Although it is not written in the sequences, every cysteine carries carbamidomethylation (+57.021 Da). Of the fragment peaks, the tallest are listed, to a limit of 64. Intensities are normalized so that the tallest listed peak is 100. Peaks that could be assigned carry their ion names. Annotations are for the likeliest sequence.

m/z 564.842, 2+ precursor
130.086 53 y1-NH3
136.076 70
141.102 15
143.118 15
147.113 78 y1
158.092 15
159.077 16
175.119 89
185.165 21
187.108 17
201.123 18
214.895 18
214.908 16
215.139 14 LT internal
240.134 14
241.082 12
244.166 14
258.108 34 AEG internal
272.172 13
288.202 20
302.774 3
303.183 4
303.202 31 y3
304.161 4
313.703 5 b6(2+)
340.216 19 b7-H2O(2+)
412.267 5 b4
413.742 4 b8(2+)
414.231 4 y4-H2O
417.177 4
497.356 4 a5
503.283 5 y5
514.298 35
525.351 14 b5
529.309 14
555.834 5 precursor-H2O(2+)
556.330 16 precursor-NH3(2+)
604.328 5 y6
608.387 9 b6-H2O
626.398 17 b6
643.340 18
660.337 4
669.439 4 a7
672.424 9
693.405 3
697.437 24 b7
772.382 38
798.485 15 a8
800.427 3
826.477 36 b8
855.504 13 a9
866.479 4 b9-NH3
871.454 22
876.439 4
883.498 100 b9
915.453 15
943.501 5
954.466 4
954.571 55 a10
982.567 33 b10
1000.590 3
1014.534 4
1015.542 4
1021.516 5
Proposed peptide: RAAILTAEGVK, probability 99%
Formula: C49H89N15O15 | Cleavages seen: 7 of 10 | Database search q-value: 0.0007 | Neutral mass: 1127.669 Da | Order not shown by the fragments: R1-I4

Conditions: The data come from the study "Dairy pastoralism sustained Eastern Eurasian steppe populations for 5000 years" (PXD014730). Ancient dental calculus from individuals at archaeological sites in the Eastern Eurasian steppe was analysed by shotgun proteomics to detect dietary milk proteins. The aim was to date the onset of ruminant and horse dairying across about 5000 years. The sample: organism: Homo sapiens (ancient); material: dental calculus; extract: demineralized, SP3 protein extraction. Protease: trypsin. Mass spectrometer used: Q Exactive.